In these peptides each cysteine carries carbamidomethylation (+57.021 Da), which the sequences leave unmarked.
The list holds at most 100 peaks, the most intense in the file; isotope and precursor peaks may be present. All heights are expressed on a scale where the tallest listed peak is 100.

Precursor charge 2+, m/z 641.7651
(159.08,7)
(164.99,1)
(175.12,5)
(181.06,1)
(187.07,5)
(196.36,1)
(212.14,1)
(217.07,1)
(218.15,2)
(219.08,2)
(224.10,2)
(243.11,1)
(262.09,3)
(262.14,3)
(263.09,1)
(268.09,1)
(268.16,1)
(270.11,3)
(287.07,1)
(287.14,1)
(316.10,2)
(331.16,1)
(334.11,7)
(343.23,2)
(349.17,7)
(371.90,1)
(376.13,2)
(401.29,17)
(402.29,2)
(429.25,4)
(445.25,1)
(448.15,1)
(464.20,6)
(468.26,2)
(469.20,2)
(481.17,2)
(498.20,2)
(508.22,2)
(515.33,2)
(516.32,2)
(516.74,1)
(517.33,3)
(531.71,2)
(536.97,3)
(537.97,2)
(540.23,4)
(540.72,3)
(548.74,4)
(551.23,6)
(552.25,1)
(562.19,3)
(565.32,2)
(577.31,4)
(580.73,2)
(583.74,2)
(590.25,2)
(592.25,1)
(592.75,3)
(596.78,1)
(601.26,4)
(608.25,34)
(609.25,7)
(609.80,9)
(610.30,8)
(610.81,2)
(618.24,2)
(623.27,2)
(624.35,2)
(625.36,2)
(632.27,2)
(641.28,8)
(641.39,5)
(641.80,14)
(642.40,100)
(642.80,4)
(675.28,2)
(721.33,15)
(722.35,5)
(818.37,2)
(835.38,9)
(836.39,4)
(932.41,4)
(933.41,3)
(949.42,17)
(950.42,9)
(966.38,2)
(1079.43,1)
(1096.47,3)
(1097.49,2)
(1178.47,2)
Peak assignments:
- y2, 262.14
- y3, 349.17
- y4, 464.20
- y5, 551.23
- y6, 608.25
- y7, 721.33
- y8, 835.38
- y9, 949.42
- y10++, 548.74
- b2, 187.07
- b3, 334.11
- b4, 448.15
- b5, 562.19
- b6, 675.28
- y3-H2O, 331.16
- y6-H2O, 590.25
- y10-NH3, 1079.43
- y10-CH4SO++, 516.74
- b3-CH4SO, 270.11
- b3-H2O, 316.10
- a2, 159.08
- int AM[+15.9949], 219.08
- int M[+15.9949]N, 262.09
- int M[+15.9949]NN, 376.13
- int M[+15.9949]N M+1, 263.09
- y6 M+1, 609.25
- y8 M+1, 836.39
- y9 M+1, 950.42
Interpretation: DAM[+15.9949]NNLGSDSDK (0.99)
Modifications: oxidation on M3 | Elemental formula: C48H79N15O24S | Monoisotopic mass: 1281.5143 Da | Precursor mass error: +1.0 ppm | Matched intensity: 37% | Precursor neutral mass: 1281.516 Da | Stretches of unproven order: D1-A2, D11-K12

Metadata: The analysed material came from Nicotiana benthamiana. The sample was digested using trypsin. Run on Q Exactive, fragmented with HCD.